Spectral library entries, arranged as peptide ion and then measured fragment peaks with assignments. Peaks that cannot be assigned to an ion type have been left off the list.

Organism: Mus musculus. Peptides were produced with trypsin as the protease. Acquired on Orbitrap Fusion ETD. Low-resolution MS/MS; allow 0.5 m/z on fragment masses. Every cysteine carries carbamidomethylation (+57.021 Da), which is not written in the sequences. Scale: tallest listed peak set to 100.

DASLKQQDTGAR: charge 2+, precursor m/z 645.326
[256.1,11] b3-H2O
[404.2,49] y4
[452.2,11] y8^2
[519.1,17] y5
[552.3,21] y10^2
[587.6,35] y11^2
[625.4,14] b6-H2O
[636.6,100] prec-H2O^2
[775.3,71] y7
[776.3,15] y7 isotope
[886.4,35] b8
[887.4,10] b8 isotope
[903.4,20] y8
ID confidence: 99%

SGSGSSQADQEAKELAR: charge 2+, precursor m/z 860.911
[359.2,16] y3
[488.2,39] y4
[616.3,25] y5
[673.5,36] y12^2
[687.3,16] y6
[745.6,40] y14^2
[777.2,47] b9
[778.4,22] b9 isotope
[789.0,30] y15^2
[816.4,95] y7
[817.4,46] y7 isotope
[852.2,38] prec-H2O^2
[944.5,100] y8
[945.4,15] y8 isotope
[1059.4,60] y9
[1130.5,76] y10
[1131.6,45] y10 isotope
ID confidence: 99%

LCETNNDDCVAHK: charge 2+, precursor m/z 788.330
[274.2,22] b2
[614.3,68] y5
[615.2,23] y5 isotope
[618.4,18] b5
[712.4,18] y6-NH3
[729.4,70] y6
[730.3,27] y6 isotope
[731.6,57] y12^2
[779.5,77] prec-H2O^2
[844.3,34] y7
[958.5,38] y8
[959.3,21] y8 isotope
[962.3,20] b8
[1072.4,53] y9
[1173.5,100] y10
[1174.5,61] y10 isotope
[1204.5,21] b10-NH3
[1221.3,18] b10
[1285.5,19] y11-NH3
[1302.6,47] y11
[1303.5,39] y11 isotope
[1429.6,26] b12
ID confidence: 99%